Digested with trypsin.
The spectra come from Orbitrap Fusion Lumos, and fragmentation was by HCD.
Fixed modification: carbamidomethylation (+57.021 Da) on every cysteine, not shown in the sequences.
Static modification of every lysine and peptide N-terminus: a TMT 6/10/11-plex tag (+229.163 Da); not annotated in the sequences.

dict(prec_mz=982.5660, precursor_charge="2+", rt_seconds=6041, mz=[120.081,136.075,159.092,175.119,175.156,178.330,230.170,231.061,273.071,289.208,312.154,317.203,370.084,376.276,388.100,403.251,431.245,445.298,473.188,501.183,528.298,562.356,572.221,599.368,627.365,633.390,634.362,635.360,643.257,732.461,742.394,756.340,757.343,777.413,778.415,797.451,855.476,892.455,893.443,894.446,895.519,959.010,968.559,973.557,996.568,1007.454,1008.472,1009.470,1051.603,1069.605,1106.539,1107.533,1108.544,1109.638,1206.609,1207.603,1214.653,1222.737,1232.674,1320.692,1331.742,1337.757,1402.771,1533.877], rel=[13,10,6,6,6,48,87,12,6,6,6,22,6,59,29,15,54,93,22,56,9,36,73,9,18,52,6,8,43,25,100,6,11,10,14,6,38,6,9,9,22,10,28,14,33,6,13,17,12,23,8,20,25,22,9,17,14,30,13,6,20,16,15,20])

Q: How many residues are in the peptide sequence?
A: 13 residues.

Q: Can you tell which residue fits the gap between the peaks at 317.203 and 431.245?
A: Observed 114.042, residue mass 114.043, matched to asparagine (N).

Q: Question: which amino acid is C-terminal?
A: Lysine (K)

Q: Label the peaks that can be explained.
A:
  376.276 y1 +K
  562.356 y2 +W
  633.390 y3 +A
  732.461 y4 +V
  895.519 y5 +Y
  996.568 y6 +T
  1109.638 y7 +L
  1222.737 y8 +I
  1337.757 y9 +D
  1533.877 y11 +PV
  317.203 b1 +S
  431.245 b2 +N
  528.298 b3 +P
  627.365 b4 +V
  742.394 b5 +D
  855.476 b6 +I
  968.559 b7 +L
  1069.605 b8 +T
  1232.674 b9 +Y
  1331.742 b10 +V
  1402.771 b11 +A
  1051.603 b8-H2O
  1214.653 b9-H2O
  289.208 a1
  403.251 a2
  599.368 a4
  973.557 precursor-H2O^2+
  312.154 PVD internal
  136.075 immonium Y
  159.092 immonium W
  230.170 cleaved tag

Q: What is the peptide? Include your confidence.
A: SNPVDILTYVAWK
Confidence: 99%

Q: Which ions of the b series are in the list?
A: b1, b2, b3, b4, b5, b6, b7, b8, b9, b10 and b11.

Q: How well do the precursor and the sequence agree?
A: Taking 982.5665 as the calculated m/z, the error equals -0.5 ppm.